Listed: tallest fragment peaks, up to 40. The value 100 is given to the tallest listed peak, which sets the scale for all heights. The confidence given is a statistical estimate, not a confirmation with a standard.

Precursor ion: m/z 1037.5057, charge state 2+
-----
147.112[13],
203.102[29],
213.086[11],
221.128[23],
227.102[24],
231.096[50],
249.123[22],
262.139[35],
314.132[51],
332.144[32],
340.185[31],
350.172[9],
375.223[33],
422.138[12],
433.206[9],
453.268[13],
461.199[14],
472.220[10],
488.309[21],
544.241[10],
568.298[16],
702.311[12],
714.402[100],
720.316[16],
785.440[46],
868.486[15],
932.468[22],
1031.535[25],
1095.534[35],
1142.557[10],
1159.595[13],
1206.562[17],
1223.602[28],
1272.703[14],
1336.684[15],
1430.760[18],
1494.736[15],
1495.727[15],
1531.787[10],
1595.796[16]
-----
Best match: TETFTGTLQYM(+15.99)APEIIDK (prob. 99%)
Modifications: oxidation on M11
Elemental formula: C92H144N20O32S
Calculated monoisotopic mass: 2072.9976 Da
Precursor error: -0.4 ppm
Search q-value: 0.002
Protein match: mitogen-activated protein kinase kinase kinase (MAP3K5, A0A8C0M897)
Position in protein: 828-845
Protein's organism: Canis lupus
Specificity: one end was not made by the enzyme
Residues whose order the peaks leave open: T1-E2, G6-T7, P13-E14
Annotated peaks: y1 = 147.112; y2 = 262.139; y3 = 375.223; y4 = 488.309; y6 = 714.402; y7 = 785.440; y8 = 932.468; y9 = 1095.534; y10 = 1223.602; y11 = 1336.684; y13 = 1494.736; y14 = 1595.796; b2 = 231.096; b3 = 332.144; y9-CH4SO = 1031.535; y10-CH4SO = 1159.595; y10-NH3 = 1206.562; b2-H2O = 213.086; b3-H2O = 314.132; b4-H2O = 461.199; b7-H2O = 720.316; a2 = 203.102; TF-CO internal = 221.128; PE internal = 227.102; TF internal = 249.123; PEI internal = 340.185; TFT internal = 350.172; PEII internal = 453.268; PEIID internal = 568.298; y13 M+1 = 1495.727

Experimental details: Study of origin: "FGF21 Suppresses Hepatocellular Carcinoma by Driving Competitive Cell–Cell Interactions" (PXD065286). Species sampled: Canis lupus familiaris. Conditions of this sample: strain: MDCK; material: cells; genotype: FLAG-tagged ASK1 stable expression with tetracycline-inducible Scrib shRNA; extract: biotin switch, anti-FLAG immunoprecipitation of ASK1, trypsin digest. Protein cleavage by trypsin. Data were collected on Q Exactive.